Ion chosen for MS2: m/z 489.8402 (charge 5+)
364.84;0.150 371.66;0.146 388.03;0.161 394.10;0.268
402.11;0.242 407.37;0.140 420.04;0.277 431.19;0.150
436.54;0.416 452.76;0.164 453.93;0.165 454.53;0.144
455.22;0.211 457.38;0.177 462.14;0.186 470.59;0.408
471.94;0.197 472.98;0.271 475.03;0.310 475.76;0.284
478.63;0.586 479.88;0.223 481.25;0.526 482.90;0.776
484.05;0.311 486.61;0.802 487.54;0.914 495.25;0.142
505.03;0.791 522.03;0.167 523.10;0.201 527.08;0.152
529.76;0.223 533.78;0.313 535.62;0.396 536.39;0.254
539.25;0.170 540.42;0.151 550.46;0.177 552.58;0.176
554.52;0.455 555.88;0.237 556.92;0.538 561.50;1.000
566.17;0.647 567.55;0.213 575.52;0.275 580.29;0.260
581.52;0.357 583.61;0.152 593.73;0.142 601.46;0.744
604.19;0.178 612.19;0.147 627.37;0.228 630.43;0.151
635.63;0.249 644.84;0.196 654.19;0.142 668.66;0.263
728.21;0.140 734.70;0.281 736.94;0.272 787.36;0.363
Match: GKEDHHHHEVEHWWGIRQK
Confidence in the match: very strong, 99%
PTMs: none | Molecular formula: C109H153N37O29 | Calculated mass: 2444.1635 Da | Precursor mass error: +0.5 ppm | Intensity explained: 12% | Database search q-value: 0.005 | Protein's organism: Caenorhabditis elegans | Observed mass: 2444.165 Da | Order taken from the database: G1-H6, H7-E9, V10-H12, G15-I16, R17-K19
Fragment annotation:
| m/z | ion |
|---|---|
| 431.19 | y3 |
| 601.46 | y5 |
| 787.36 | y6 |
| 581.52 | y13^3 |
| 554.52 | b9^2 |
| 736.94 | b12^2 |

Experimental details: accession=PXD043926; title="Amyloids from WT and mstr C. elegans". Biological source: Caenorhabditis elegans. Young adult worms homogenized in NP-40 lysis buffer, Benzonase-treated; insoluble pellet washed, amyloids recovered in water washes and salted out with 200 mM NaCl; trypsin and chymotrypsin digestion; Orbitrap Fusion Lumos LC-MS/MS. The sample: strain: N2; genotype: wild type; material: whole worms; time: young adult; extract: amyloid enrichment (water-recovered, NaCl-precipitated insoluble fraction). For digestion, trypsin was used. Instrument = Orbitrap Fusion Lumos; fragmentation = HCD. Fragment masses are of low resolution, good to about 0.5 m/z.